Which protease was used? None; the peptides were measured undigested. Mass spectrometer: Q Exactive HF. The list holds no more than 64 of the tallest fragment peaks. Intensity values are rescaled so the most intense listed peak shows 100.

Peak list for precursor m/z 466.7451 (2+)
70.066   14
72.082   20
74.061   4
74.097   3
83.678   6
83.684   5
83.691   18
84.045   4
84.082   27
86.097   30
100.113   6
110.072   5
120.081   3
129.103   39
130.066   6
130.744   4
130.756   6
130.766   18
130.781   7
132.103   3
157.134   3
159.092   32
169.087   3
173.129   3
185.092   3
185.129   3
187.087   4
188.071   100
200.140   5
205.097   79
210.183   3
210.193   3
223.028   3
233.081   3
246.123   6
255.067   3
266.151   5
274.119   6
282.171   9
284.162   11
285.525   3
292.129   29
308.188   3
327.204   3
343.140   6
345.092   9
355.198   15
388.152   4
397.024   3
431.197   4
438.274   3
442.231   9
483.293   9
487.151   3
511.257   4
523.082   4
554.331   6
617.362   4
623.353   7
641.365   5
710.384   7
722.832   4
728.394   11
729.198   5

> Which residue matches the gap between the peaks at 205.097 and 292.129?
Gap of 87.032 observed, consistent with residue mass 87.032 for serine (S).

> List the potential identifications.
KAPSVASSW
Conf.: 0.99
Alternatives: none

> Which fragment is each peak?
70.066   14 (immonium P)
72.082   20 (immonium V)
74.061   4 (none)
74.097   3 (none)
83.678   6 (none)
83.684   5 (none)
83.691   18 (none)
84.045   4 (none)
84.082   27 (immonium K-17)
86.097   30 (none)
100.113   6 (none)
110.072   5 (none)
120.081   3 (none)
129.103   39 (none)
130.066   6 (none)
130.744   4 (none)
130.756   6 (none)
130.766   18 (none)
130.781   7 (none)
132.103   3 (none)
157.134   3 (none)
159.092   32 (immonium W)
169.087   3 (none)
173.129   3 (none)
185.092   3 (none)
185.129   3 (none)
187.087   4 (y1-18)
188.071   100 (none)
200.140   5 (b2)
205.097   79 (y1)
210.183   3 (none)
210.193   3 (none)
223.028   3 (none)
233.081   3 (none)
246.123   6 (none)
255.067   3 (none)
266.151   5 (int PSV-18)
274.119   6 (y2-18)
282.171   9 (none)
284.162   11 (int PSV)
285.525   3 (none)
292.129   29 (y2)
308.188   3 (none)
327.204   3 (none)
343.140   6 (none)
345.092   9 (none)
355.198   15 (int APSV)
388.152   4 (none)
397.024   3 (none)
431.197   4 (none)
438.274   3 (none)
442.231   9 (int PSVAS)
483.293   9 (b5)
487.151   3 (none)
511.257   4 (none)
523.082   4 (none)
554.331   6 (b6)
617.362   4 (none)
623.353   7 (b7-18)
641.365   5 (b7)
710.384   7 (b8-18)
722.832   4 (none)
728.394   11 (b8)
729.198   5 (none)